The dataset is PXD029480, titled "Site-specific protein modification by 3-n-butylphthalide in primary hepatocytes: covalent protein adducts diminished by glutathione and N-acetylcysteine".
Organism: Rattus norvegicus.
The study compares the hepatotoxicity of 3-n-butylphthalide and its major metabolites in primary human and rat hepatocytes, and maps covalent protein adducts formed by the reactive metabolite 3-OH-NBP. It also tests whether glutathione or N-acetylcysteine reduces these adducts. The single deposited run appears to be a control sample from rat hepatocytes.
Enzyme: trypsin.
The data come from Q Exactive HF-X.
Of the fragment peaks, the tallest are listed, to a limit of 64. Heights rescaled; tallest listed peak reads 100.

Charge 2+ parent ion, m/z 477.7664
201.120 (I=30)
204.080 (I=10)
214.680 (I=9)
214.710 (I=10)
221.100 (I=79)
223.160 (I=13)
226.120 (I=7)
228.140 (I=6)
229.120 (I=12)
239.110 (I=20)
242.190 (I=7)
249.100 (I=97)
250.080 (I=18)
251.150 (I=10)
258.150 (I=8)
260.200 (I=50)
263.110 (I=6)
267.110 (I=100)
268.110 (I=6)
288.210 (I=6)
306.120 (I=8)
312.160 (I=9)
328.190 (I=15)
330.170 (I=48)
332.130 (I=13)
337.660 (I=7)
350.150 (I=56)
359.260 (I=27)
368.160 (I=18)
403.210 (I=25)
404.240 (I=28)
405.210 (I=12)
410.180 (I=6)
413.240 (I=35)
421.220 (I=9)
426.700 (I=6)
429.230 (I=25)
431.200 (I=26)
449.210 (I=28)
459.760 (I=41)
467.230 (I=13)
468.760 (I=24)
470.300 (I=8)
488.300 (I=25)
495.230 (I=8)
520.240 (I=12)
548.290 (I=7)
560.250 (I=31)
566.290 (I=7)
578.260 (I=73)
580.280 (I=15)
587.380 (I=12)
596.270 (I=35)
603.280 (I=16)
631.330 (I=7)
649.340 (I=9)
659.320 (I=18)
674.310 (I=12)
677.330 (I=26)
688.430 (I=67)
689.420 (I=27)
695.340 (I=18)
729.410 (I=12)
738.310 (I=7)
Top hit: EHTVEVLK
Reliability: confident, 99%
Elemental formula: C42H71N11O14
Theoretical neutral mass: 953.5182 Da
Precursor error: +0.1 ppm
Intensity explained: 59%
Bonds covered: 6 of 7
Measured neutral mass: 953.518 Da
Peak identities:
201.120 (I=30) = ?
204.080 (I=10) = ?
214.680 (I=9) = ?
214.710 (I=10) = ?
221.100 (I=79) = ?
223.160 (I=13) = ?
226.120 (I=7) = ?
228.140 (I=6) = ?
229.120 (I=12) = internal VE
239.110 (I=20) = a2
242.190 (I=7) = y2-H2O
249.100 (I=97) = b2-H2O
250.080 (I=18) = ?
251.150 (I=10) = ?
258.150 (I=8) = ?
260.200 (I=50) = y2
263.110 (I=6) = ?
267.110 (I=100) = b2
268.110 (I=6) = ?
288.210 (I=6) = ?
306.120 (I=8) = ?
312.160 (I=9) = internal TVE-H2O
328.190 (I=15) = internal VEV
330.170 (I=48) = internal TVE
332.130 (I=13) = ?
337.660 (I=7) = ?
350.150 (I=56) = b3-H2O
359.260 (I=27) = y3
368.160 (I=18) = b3
403.210 (I=25) = ?
404.240 (I=28) = y7-H2O++
405.210 (I=12) = ?
410.180 (I=6) = ?
413.240 (I=35) = y7++
421.220 (I=9) = ?
426.700 (I=6) = ?
429.230 (I=25) = ?
431.200 (I=26) = ?
449.210 (I=28) = b4-H2O
459.760 (I=41) = ?
467.230 (I=13) = b4
468.760 (I=24) = precursor-H2O++
470.300 (I=8) = y4-H2O
488.300 (I=25) = y4
495.230 (I=8) = ?
520.240 (I=12) = ?
548.290 (I=7) = ?
560.250 (I=31) = ?
566.290 (I=7) = ?
578.260 (I=73) = b5-H2O
580.280 (I=15) = ?
587.380 (I=12) = y5
596.270 (I=35) = b5
603.280 (I=16) = ?
631.330 (I=7) = ?
649.340 (I=9) = ?
659.320 (I=18) = ?
674.310 (I=12) = ?
677.330 (I=26) = b6-H2O
688.430 (I=67) = y6
689.420 (I=27) = ?
695.340 (I=18) = b6
729.410 (I=12) = ?
738.310 (I=7) = ?